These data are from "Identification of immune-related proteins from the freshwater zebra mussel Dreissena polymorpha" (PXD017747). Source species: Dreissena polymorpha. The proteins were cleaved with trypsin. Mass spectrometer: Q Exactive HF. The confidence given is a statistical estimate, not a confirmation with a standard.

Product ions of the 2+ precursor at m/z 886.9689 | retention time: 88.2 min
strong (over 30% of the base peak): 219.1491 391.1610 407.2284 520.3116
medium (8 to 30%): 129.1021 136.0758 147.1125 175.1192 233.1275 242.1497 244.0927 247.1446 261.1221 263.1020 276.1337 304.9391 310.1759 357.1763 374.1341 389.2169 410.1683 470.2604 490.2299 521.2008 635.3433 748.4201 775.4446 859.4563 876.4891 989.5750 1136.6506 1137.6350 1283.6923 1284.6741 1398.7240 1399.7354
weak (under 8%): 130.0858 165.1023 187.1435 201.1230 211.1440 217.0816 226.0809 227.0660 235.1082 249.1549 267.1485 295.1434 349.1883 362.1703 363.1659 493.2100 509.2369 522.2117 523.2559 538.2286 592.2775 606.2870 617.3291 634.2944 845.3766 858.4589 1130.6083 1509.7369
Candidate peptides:
  VFQDFFIQLDLPYK (prob. 99%)
Modified residues: none | Molecular formula: C88H125N17O22 | Intensity explained: 82% | Backbone bonds with an ion: 12 of 13 | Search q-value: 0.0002 | Precursor neutral mass: 1771.923 Da | Order not shown by the fragments: V1-F2
Matched peaks: {"407.23": "y3", "219.15": "a2", "520.31": "y4", "391.16": "internal FQD", "244.09": "internal QD", "136.08": "Y immonium", "989.58": "y8", "410.17": "internal DFF", "147.11": "y1", "1136.65": "y9", "247.14": "b2", "129.10": "y1-H2O", "876.49": "y7", "635.34": "y5", "233.13": "internal PY-CO", "748.42": "y6", "310.18": "y2", "261.12": "internal PY", "1399.74": "y11 isotope", "859.46": "y7-NH3", "276.13": "internal FQ", "357.18": "internal QLD", "1398.72": "y11", "389.22": "y3-H2O", "242.15": "internal IQ", "1283.69": "y10", "263.10": "internal DF", "470.26": "internal IQLD", "490.23": "b4", "538.23": "internal FQDF", "617.33": "y5-H2O", "523.26": "internal DFFI", "211.14": "internal LP", "295.14": "internal FF", "235.11": "internal DF-CO", "130.09": "y1-NH3", "1509.74": "y12-NH3", "858.46": "y7-H2O", "267.15": "internal FF-CO"}